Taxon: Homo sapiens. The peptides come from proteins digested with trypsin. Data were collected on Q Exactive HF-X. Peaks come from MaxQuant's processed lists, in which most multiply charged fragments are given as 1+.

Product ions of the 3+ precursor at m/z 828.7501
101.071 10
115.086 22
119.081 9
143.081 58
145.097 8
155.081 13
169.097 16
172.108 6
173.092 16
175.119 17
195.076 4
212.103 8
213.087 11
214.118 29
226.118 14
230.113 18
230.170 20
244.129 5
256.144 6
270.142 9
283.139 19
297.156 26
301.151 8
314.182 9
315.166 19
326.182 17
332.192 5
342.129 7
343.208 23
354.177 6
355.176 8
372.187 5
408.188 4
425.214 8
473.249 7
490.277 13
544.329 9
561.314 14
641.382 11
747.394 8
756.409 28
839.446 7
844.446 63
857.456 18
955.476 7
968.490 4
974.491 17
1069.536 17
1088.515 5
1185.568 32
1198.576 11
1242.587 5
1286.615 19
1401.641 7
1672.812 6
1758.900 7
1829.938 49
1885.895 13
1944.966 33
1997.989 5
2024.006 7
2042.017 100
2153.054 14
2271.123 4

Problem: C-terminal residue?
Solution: That is arginine (R).

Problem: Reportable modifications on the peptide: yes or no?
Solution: Modified: yes (a TMT 6/10/11-plex tag on K9).

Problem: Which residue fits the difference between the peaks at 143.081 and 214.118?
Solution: For a gap of 71.037, the match is alanine (A), with residue mass 71.037.

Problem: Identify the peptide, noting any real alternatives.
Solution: AAATQPDAK[TMT6plex]DTPDEPWAFPAR
Estimated probability: 99%

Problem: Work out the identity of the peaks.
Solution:
y16: 2042.017
y7: 844.446
b2: 143.081
y14: 1829.938
y15: 1944.966
y10: 1185.568
b3: 214.118
PDAK[TMT6plex]D internal: 756.409
b4-18: 297.156
y3: 343.208
a2: 115.086
tag ion: 230.170
ATQ-18 internal: 283.139
y11: 1286.615
b4: 315.166
TQ internal: 230.113
PDAK[TMT6plex]DT internal: 857.456
y1: 175.119
y3-17: 326.182
AT internal: 173.092
PA internal: 169.097
QP internal: 226.118
y17-17: 2153.054
y5: 561.314
AT-18 internal: 155.081
y4: 490.277
PD internal: 213.087
PDAK[TMT6plex] internal: 641.382
Q immonium: 101.071
DAK[TMT6plex] internal: 544.329
y6: 747.394
PWA internal: 355.176
ATQ internal: 301.151
b5-18: 425.214
AT-28 internal: 145.097
TQ-18 internal: 212.103
PDE internal: 342.129
y12: 1401.641
y8-18: 955.476
y16-18: 2024.006
y13: 1758.900
y4-17: 473.249
y3^2: 172.108
y9: 1088.515
AATQ internal: 372.187
AAT internal: 244.129
y18: 2271.123

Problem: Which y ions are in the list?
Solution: y1, y3, y4, y5, y6, y7, y9, y10, y11, y12, y13, y14, y15, y16 and y18.